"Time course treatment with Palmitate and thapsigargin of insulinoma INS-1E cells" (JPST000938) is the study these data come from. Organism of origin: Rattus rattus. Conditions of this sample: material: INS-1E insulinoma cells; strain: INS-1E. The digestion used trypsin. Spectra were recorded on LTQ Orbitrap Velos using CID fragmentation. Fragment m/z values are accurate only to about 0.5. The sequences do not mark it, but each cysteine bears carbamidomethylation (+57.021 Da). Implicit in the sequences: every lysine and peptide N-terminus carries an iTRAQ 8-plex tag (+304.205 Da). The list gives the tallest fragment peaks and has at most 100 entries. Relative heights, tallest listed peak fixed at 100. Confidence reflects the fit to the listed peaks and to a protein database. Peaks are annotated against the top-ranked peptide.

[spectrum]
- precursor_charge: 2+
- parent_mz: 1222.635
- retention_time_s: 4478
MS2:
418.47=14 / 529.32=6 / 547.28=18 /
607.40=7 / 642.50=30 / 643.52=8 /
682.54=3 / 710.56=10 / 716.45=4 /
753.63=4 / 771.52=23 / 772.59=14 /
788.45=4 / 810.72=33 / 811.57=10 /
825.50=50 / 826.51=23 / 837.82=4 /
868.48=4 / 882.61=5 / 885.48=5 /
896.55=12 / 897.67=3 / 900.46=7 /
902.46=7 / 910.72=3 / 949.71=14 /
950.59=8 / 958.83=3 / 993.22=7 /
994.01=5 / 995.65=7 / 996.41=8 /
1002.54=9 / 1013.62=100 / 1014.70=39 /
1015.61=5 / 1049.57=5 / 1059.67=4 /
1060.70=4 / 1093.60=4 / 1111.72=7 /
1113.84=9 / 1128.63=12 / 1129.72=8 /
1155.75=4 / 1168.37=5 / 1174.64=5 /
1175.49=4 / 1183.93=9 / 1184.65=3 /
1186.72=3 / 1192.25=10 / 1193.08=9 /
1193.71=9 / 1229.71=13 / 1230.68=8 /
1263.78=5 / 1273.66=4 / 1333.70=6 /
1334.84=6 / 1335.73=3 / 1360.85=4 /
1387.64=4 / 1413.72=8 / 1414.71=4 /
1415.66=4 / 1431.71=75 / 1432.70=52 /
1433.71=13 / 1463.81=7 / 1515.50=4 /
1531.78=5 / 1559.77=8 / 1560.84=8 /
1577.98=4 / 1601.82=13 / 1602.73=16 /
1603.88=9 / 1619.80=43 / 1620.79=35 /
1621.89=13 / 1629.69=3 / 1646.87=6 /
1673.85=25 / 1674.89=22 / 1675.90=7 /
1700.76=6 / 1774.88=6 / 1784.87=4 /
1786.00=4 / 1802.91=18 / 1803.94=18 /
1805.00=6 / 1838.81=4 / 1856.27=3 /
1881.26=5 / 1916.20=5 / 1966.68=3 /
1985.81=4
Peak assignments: 1013.62 y9+ | 1431.71 b9+ | 1432.70 b9+ isotope | 825.50 b4+ | 1619.80 y14+ | 1014.70 y9+ isotope | 1620.79 y14+ isotope | 810.72 y14++ | 642.50 y6+ | 1673.85 b11+ | 826.51 b4+ isotope | 771.52 y7+ | 1674.89 b11+ isotope | 1802.91 b12+ | 1803.94 b12+ isotope | 547.28 b2+ | 418.47 b1+ | 949.71 y16++ or b13-H2O++ | 772.59 y7+ isotope | 1229.71 y11+ | 1601.82 y14-H2O+ | 1128.63 y10+ | 896.55 b5+ | 710.56 b3+ | 643.52 y6+ isotope | 1230.68 y11+ isotope | 1413.72 b9-H2O+ | 1129.72 y10+ isotope | 900.46 y8+ | 995.65 y9-H2O+ | 1774.88 a12+ | 1531.78 y13-NH3+ | 882.61 y8-H2O+ | 1059.67 b6+ | 1784.87 b12-H2O+ | 868.48 a5+ | 897.67 b5+ isotope | 682.54 a3+
Sequences that fit:
  LEYDAYRTDLEELSLGPR: secure
Chemical formula: C101[13C]7H170N27[15N]O36 | Theoretical neutral mass: 2443.2538 Da | Intensity explained: 68% | Bond coverage: 12 of 17 | Neutral mass: 2443.255 Da | Residues whose order the peaks leave open: L13-R18